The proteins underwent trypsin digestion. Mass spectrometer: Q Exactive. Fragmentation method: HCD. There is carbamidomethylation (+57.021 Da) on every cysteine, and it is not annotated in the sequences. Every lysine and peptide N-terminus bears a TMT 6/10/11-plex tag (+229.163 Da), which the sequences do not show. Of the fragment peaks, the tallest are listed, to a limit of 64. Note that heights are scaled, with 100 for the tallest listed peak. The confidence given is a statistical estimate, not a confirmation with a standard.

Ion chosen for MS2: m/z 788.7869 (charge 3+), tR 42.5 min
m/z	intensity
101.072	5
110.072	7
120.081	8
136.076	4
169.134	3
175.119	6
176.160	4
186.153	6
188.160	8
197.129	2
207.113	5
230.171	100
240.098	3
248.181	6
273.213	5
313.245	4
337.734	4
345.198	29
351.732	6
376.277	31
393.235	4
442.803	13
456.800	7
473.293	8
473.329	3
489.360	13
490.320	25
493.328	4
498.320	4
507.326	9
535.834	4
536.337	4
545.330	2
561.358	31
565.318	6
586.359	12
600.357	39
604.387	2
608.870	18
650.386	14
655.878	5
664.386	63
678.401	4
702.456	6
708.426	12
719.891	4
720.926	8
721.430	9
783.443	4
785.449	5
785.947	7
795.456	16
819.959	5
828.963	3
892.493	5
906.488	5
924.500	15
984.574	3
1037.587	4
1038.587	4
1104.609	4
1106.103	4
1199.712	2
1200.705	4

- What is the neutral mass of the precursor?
  Multiplying (m/z − 1.00728) by 3 gives a neutral mass of 2363.339 Da.

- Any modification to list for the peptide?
  No, there is none to report.

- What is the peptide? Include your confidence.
  DKPITGEQIESFANK (confidence 99%)

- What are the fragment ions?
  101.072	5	immonium Q
110.072	7	?
120.081	8	immonium F
136.076	4	?
169.134	3	?
175.119	6	?
176.160	4	?
186.153	6	?
188.160	8	?
197.129	2	?
207.113	5	?
230.171	100	tag ion
240.098	3	?
248.181	6	?
273.213	5	?
313.245	4	?
337.734	4	?
345.198	29	b1
351.732	6	b2^2+
376.277	31	y1
393.235	4	?
442.803	13	?
456.800	7	b4^2+
473.293	8	y2-NH3
473.329	3	?
489.360	13	?
490.320	25	y2
493.328	4	?
498.320	4	b5-H2O^2+
507.326	9	b5^2+
535.834	4	b6^2+
536.337	4	b6^2+ isotope
545.330	2	?
561.358	31	y3
565.318	6	?
586.359	12	?
600.357	39	b7^2+
604.387	2	?
608.870	18	?
650.386	14	?
655.878	5	b8-NH3^2+
664.386	63	b8^2+
678.401	4	?
702.456	6	b2
708.426	12	y4
719.891	4	?
720.926	8	b9^2+
721.430	9	b9^2+ isotope
783.443	4	?
785.449	5	b10^2+
785.947	7	b10^2+ isotope
795.456	16	y5
819.959	5	b11-H2O^2+
828.963	3	b11^2+
892.493	5	?
906.488	5	y6-H2O
924.500	15	y6
984.574	3	?
1037.587	4	y7
1038.587	4	y7 isotope
1104.609	4	?
1106.103	4	?
1199.712	2	b7
1200.705	4	?

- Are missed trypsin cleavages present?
  It has none.

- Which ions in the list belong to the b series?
  b1, b2, b4, b5, b6, b7, b8, b9, b10 and b11.

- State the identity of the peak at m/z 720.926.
  m/z 720.926 is labelled b9^2+, which refers to the first 9 residues (DKPITGEQI), charge 2+.